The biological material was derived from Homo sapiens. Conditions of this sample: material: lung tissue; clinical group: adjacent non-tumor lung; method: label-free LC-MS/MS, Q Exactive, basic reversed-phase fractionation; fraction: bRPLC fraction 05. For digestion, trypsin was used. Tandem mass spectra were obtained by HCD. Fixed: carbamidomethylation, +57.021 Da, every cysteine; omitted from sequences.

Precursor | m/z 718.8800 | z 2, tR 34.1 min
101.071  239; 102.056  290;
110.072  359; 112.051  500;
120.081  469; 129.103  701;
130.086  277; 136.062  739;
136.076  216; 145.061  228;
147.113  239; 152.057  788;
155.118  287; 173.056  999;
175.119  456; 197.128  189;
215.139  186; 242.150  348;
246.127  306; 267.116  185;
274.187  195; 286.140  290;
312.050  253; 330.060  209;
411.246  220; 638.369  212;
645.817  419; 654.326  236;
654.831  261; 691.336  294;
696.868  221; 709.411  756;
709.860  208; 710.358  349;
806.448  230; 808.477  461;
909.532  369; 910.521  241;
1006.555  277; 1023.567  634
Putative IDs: {"(carb)-ELQNTVANLHVR": "fairly high, 90%"}
Mods: carbamylation on the N-terminus; Monoisotopic mass: 1435.7532 Da; Mass error: -5.4 ppm; Intensity explained: 42%; Protein's organism: Homo sapiens; Observed mass: 1435.745 Da; Order not shown by the fragments: N8-L9
Peak annotations:
m/z 101.071: Imm-Q
m/z 102.056: Imm-E
m/z 110.072: Imm-H
m/z 145.061: a1
m/z 173.056: b1
m/z 175.119: y1
m/z 242.150: internal LQ
m/z 274.187: y2
m/z 286.140: b2
m/z 411.246: y3
m/z 638.369: y5
m/z 709.411: y6
m/z 808.477: y7
m/z 909.532: y8
m/z 1023.567: y9